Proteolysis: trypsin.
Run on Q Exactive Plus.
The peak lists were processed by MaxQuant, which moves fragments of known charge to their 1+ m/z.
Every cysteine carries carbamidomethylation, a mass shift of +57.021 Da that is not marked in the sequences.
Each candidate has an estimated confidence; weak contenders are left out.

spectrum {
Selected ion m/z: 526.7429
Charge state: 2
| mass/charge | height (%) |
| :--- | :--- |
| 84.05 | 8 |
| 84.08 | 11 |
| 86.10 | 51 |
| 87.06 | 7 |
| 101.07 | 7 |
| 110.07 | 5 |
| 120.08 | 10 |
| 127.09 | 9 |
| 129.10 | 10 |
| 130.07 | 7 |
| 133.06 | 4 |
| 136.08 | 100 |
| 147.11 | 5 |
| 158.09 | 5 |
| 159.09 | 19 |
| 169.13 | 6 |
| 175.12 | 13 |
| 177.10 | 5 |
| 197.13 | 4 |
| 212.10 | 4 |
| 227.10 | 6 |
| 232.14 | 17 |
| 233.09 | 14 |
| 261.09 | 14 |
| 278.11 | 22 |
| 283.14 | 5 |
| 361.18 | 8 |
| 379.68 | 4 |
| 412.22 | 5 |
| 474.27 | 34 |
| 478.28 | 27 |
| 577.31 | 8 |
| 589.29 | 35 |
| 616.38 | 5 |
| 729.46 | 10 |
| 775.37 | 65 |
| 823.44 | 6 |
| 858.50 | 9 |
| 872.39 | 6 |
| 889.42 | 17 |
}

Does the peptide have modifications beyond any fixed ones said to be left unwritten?
No reportable modification.

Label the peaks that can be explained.
175.12: y1 +R
232.14: y2 +G
361.18: y3 +E
474.27: y4 +L
589.29: y5 +D
775.37: y6 +W
889.42: y7 +N
278.11: b2 +YN
158.09: y1-NH3
379.68: y6-NH3^2
872.39: y7-NH3
261.09: b2-NH3
84.05: immonium E-H2O
86.10: immonium L/I
87.06: immonium N
136.08: immonium Y
159.09: immonium W

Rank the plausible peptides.
YNWDLEGR [high]

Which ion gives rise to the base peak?
m/z 136.08, ion immonium Y, the immonium ion of tyrosine.

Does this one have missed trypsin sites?
No, none.